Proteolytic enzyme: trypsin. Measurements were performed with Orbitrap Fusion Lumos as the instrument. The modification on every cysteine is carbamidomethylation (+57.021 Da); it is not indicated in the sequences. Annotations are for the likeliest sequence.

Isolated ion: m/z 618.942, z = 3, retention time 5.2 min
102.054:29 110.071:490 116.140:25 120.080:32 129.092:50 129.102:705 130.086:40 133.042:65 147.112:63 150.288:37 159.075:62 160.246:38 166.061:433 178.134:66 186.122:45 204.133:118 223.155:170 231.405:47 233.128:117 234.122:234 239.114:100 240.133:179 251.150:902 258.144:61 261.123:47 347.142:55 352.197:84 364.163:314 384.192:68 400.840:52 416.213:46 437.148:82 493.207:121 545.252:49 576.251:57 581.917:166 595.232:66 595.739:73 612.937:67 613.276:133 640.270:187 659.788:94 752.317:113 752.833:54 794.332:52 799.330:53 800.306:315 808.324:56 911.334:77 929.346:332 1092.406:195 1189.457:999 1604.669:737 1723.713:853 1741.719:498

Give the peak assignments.
147.112,y1 +K
204.133,y2 +G
364.163,y3 +C
493.207,y4 +E
640.270,y5 +F
800.306,y6 +C
929.346,y7 +E
1092.406,y8 +Y
1189.457,y9 +P
595.232,y9^2
752.317,y12^2 +GEK
1604.669,y13 +T
1741.719,y14 +H
251.150,b2 +IH
352.197,b3 +T
129.102,y1-H2O
130.086,y1-NH3
186.122,y2-H2O
347.142,y3-NH3
911.334,y7-H2O
794.332,y13-NH3^2
1723.713,y14-H2O
223.155,a2
612.937,parent-H2O^3
159.075,internal-TG
233.128,internal-PY-CO
239.114,internal-HT
240.133,internal-EK-H2O
258.144,internal-EK
261.123,internal-PY
416.213,internal-TGEK
437.148,internal-ECF
102.054,imm(E)
110.071,imm(H)
120.080,imm(F)
133.042,imm(C(cam))
595.739,y9^2 isotope
613.276,parent-H2O^3 isotope

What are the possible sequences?
IHTGEKPYECFECGK
Confidence: 99%

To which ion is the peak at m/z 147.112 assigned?
The peak at m/z 147.112 comes from y1, that is, the last residue (K), charge 1+.